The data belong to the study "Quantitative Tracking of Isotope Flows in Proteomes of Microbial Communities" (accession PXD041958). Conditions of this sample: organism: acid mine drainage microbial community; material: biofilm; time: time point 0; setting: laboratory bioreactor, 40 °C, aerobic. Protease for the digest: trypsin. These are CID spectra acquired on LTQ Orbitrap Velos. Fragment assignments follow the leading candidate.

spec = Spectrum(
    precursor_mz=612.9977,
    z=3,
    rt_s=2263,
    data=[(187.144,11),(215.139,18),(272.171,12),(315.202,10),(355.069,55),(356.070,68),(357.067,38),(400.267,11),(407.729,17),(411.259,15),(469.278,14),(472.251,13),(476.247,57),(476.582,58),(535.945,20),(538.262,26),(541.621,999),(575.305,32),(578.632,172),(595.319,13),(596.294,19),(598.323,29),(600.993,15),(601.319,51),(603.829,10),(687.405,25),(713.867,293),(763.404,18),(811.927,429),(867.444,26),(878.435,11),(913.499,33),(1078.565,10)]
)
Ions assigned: 272.171: y2 +PR | 400.267: y3 +K | 407.729: y7^2 | 472.251: y8^2 +E | 713.867: y12^2 | 763.404: y13^2 +V | 811.927: y14^2 +P | 541.621: y14^3 | 575.305: y15^3 +T | 215.139: b2 +LT | 411.259: b4 +PV | 187.144: a2
First choice: LTPVPEKEENSNVKPR (probable)
PTMs: none; Monoisotopic mass: 1835.9741 Da; Precursor error: -1.6 ppm; Explained intensity: 71%; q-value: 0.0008; Neutral mass: 1835.971 Da